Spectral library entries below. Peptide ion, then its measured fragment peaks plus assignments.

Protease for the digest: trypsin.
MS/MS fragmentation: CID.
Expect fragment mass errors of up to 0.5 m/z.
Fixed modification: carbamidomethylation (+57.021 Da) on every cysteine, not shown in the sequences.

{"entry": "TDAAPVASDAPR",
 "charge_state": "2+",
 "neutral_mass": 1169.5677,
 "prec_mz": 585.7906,
 "peaks": [[955.42, 8], [954.38, 5, "y(10)"], [899.51, 4, "b(10)"], [892.38, 7], [891.44, 5], [886.39, 7], [883.40, 8, "y(9)"], [814.45, 7], [813.39, 31, "y(8) 13C"], [812.41, 100, "y(8)"], [794.36, 4], [793.31, 5], [785.42, 10], [664.30, 5], [657.32, 5], [578.01, 6], [577.20, 20], [576.49, 62, "p-H2O^2"], [574.99, 19], [573.64, 6], [569.14, 26], [568.10, 70], [567.14, 22], [565.08, 9], [563.85, 12], [562.87, 7], [561.21, 5], [559.43, 8], [558.61, 7], [557.52, 9], [555.11, 4], [554.31, 7], [553.36, 19], [552.54, 5], [551.47, 7], [550.12, 13], [549.00, 10], [545.21, 11, "y(5)"], [544.52, 15], [543.37, 4], [541.58, 5], [540.75, 13], [536.79, 12], [535.52, 6], [533.26, 13], [532.38, 13], [526.15, 4], [525.32, 4], [524.38, 8], [521.19, 4], [513.99, 8], [504.08, 6], [497.19, 5], [472.25, 5], [471.14, 7], [455.06, 4], [450.76, 4], [406.63, 10, "y(8)^2"], [399.18, 8], [359.16, 27, "b(4)"], [341.04, 5, "b(4)-H2O"], [331.09, 5, "a(4)"], [288.09, 22, "b(3)"], [217.05, 5, "b(2)"]]}
Probability correct: 0.99